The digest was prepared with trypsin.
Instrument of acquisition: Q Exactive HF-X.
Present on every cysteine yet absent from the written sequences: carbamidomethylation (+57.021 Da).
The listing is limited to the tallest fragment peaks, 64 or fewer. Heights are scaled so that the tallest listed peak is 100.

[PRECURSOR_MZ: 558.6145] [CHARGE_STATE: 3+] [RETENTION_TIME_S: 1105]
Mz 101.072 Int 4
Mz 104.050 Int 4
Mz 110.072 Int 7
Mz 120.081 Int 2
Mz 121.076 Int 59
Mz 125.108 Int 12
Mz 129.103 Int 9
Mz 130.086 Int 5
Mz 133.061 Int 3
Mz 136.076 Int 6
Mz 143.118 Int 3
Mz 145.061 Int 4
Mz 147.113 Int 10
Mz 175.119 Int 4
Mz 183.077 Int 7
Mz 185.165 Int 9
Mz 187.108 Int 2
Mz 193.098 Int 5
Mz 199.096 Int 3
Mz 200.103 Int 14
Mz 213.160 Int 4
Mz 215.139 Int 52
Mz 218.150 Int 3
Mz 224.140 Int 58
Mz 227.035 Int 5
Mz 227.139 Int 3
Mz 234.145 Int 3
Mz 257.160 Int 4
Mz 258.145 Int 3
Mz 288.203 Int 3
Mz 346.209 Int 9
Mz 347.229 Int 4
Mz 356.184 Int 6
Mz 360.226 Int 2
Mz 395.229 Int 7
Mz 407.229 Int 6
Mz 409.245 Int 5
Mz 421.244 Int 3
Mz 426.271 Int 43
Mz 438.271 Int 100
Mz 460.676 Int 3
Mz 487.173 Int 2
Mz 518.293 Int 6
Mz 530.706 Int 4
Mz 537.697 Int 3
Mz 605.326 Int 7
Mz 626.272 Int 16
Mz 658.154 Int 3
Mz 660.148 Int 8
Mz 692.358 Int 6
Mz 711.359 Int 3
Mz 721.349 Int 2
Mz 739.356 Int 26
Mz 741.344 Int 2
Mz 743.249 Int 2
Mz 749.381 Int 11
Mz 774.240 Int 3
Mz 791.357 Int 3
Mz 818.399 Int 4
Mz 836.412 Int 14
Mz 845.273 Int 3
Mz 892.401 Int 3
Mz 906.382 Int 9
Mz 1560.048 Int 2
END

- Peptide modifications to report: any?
  No, none.

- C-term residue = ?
  K, that is, lysine.

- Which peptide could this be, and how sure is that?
  TMGHAGAIVSGSSGTAAAK (prob. 99%)

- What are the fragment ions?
  imm H = 110.072, y1-H2O = 129.103, y1-NH3 = 130.086, y1 = 147.113, y2 = 218.150, y4 = 360.226, y6 = 518.293, y7 = 605.326, b7 = 626.272, y8 = 692.358, a8 = 711.359, b8-H2O = 721.349, b8 = 739.356, y9 = 749.381, y10-H2O = 818.399, y10 = 836.412

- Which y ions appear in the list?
  y1, y2, y4, y6, y7, y8, y9 and y10.